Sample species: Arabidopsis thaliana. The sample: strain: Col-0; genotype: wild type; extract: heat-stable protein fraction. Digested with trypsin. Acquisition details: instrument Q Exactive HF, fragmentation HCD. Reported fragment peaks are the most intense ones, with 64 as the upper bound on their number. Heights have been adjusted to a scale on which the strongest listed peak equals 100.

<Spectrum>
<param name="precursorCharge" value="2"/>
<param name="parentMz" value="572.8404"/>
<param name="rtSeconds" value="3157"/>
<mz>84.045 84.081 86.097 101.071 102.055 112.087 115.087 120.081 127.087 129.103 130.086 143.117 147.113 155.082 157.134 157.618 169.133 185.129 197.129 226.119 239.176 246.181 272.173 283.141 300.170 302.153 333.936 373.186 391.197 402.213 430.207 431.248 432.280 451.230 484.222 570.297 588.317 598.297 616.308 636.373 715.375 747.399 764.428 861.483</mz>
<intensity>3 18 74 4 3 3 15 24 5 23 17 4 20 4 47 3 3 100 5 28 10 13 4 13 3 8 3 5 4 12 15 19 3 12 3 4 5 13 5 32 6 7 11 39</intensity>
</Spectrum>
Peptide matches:
  IAVPQGFSVVK (confidence 99%)
Modifications: none | Elemental formula: C54H89N13O14 | Theoretical neutral mass: 1143.6652 Da | Precursor mass error: +0.9 ppm | Matched intensity: 81% | Bonds covered: 7 of 10 | Cleavage: one end was not made by the enzyme | Order not shown by the fragments: I1-A2, G6-F7, S8-V9
Marked peaks: 84.045 Q-NH3 immonium, 84.081 K-NH3 immonium, 86.097 L/I immonium, 101.071 Q immonium, 120.081 F immonium, 129.103 y1-H2O, 130.086 y1-NH3, 147.113 y1, 157.134 a2, 169.133 internal VP-CO, 185.129 b2, 197.129 internal VP, 226.119 internal PQ, 246.181 y2, 283.141 internal PQG, 391.197 internal GFSV, 430.207 internal PQGF, 431.248 y8++, 432.280 y4, 616.308 internal PQGFSV, 636.373 y6, 747.399 y7-NH3, 764.428 y7, 861.483 y8